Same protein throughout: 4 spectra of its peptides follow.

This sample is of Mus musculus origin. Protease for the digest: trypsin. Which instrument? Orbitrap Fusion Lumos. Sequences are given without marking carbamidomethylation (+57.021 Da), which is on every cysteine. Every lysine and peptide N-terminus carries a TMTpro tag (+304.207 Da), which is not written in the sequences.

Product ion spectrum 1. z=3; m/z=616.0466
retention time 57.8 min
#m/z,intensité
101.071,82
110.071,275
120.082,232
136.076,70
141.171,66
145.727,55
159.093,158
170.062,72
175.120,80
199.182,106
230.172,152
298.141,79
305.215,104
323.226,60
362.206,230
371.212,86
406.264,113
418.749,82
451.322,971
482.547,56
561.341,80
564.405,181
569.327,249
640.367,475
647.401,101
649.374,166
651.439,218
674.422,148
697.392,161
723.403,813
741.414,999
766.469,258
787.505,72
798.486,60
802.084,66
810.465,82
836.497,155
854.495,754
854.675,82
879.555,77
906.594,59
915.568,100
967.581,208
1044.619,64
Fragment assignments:
  136.076 Imm-Y
  305.215 intact tag
  406.264 b1
  451.322 y1
  564.405 y2
  569.327 b2
  640.367 b3
  651.439 y3
  723.403 b4-H2O
  741.414 b4
  766.469 y4
  836.497 b5-H2O
  854.495 b5
  879.555 y5
  967.581 b6
Interpretation: TYATLILDSIK - 0.99

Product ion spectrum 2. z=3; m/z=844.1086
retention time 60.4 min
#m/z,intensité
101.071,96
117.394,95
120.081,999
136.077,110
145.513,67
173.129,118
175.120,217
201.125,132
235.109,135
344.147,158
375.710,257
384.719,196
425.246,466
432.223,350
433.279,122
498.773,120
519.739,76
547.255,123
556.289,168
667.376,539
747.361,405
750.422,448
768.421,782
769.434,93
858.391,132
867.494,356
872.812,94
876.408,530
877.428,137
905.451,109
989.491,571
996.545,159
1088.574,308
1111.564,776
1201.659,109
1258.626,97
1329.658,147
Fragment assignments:
  101.071 Imm-Q
  120.081 Imm-F
  173.129 TV-CO internal
  175.120 y1
  201.125 TV internal
  235.109 SF internal
  344.147 VED internal
  432.223 y3
  433.279 b1
  547.255 y4
  667.376 b3
  747.361 y6
  750.422 b4-H2O
  768.421 b4
  858.391 y7-H2O
  867.494 b5
  876.408 y7
  989.491 y8
  996.545 b6
  1088.574 y9
  1111.564 b7
  1201.659 y10
  1258.626 b8
  1329.658 b9
Interpretation: QSFTVEDFALVLESIDQER - 0.99

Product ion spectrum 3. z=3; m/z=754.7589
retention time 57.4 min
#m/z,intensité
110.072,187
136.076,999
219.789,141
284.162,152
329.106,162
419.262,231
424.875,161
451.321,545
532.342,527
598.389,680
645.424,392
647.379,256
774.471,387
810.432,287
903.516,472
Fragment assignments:
  136.076 Imm-Y
  284.162 PSV internal
  419.262 b1
  451.321 y1
  532.342 b2
  598.389 y2
  645.424 b3
  774.471 b4
  903.516 b5
Interpretation: NILEEYPSVSDIFK - 0.99

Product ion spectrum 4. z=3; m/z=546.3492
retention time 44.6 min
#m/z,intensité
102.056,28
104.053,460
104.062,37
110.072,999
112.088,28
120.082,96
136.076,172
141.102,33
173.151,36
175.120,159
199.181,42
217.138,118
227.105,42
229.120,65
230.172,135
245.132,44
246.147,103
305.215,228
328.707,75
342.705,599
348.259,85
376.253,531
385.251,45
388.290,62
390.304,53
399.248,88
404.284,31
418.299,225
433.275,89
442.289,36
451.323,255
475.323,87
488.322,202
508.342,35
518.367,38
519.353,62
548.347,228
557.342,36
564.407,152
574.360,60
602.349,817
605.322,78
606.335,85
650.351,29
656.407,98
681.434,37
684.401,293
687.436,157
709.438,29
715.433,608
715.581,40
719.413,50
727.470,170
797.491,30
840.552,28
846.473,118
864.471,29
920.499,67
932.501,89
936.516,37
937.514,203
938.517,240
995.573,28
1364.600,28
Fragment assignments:
  102.056 Imm-E
  110.072 Imm-H
  136.076 Imm-Y
  305.215 intact tag
  342.705 b3++
  390.304 a1
  399.248 b4++
  418.299 b1
  451.323 y1
  519.353 a2
  564.407 y2
  656.407 a3
  684.401 b3
  727.470 y3
  797.491 b4
  840.552 y4
Interpretation: LEHLIYLK - 0.99

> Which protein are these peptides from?
Sacsin (Sacs, Q9JLC8).